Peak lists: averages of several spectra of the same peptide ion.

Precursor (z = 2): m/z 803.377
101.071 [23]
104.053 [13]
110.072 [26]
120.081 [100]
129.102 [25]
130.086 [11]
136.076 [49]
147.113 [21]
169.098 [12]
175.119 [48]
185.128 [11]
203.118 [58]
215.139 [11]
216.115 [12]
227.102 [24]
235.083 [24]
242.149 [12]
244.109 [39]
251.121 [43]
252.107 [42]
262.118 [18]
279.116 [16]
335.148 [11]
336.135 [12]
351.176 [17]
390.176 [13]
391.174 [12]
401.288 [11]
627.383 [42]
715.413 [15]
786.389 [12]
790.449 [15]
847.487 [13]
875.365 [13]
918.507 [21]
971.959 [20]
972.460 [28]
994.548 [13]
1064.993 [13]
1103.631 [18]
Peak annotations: {"147.113": "y(1)", "244.109": "b(2)", "391.174": "b(3)", "129.102": "y(1)-H2O", "130.086": "y(1)-NH3", "216.115": "a(2)", "104.053": "immonium M", "120.081": "immonium F"}
Suggested sequence: GWFMSSLM[Oxidation]ISTAMK (35%); GWFM[Oxidation]SSLMISTAMK (20%); GWFMSSLMISTAM[Oxidation]K (5%)

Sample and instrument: Sampled organism(s): Escherichia coli. Peptide fragmentation: HCD.